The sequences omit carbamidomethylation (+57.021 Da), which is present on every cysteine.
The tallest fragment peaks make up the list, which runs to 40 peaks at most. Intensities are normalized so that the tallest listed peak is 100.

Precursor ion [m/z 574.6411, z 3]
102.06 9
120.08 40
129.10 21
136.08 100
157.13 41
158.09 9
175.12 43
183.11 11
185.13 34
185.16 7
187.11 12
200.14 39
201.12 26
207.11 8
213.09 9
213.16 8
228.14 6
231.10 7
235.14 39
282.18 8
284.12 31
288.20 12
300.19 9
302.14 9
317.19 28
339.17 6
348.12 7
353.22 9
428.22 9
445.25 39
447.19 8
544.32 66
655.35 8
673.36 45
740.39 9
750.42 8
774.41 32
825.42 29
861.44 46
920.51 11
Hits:
1. VYDSVLALSTEVQAAR (confidence 90%)
PTMs: none; Formula: C75H124N20O26; Precursor mass error: +1.1 ppm; Cleavages seen: 7 of 15; Source protein: Claudin-5 (CLDN5, O00501); Order taken from the database: V1-L8
Matched peaks: 102.06 is E immonium; 136.08 is Y immonium; 157.13 is int. LA-CO; 158.09 is y1-NH3; 175.12 is y1; 183.11 is int. LS-H2O; 185.13 is int. LA; 185.16 is int. VL-CO; 187.11 is int. SV; 200.14 is int. VQ-CO; 201.12 is int. LS; 213.09 is int. TE-H2O; 213.16 is int. VL; 228.14 is int. VQ; 231.10 is int. TE; 235.14 is a2; 282.18 is int. SVL-H2O; 284.12 is int. DSV-H2O; 300.19 is int. SVL; 302.14 is int. DSV; 317.19 is y3; 428.22 is y4-NH3; 445.25 is y4; 447.19 is b4-H2O; 544.32 is y5; 655.35 is y6-H2O; 673.36 is y6; 774.41 is y7; 861.44 is y8

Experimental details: The sample material stems from Homo sapiens. Experimental condition: strain: HUVEC (primary human umbilical vein endothelial cells); material: endothelial cells; extract: cytoplasmic protein fraction; treatment: untreated control; method: Q Exactive, data-dependent acquisition, label-free. Digest: trypsin. For these spectra the fragmentation method was HCD.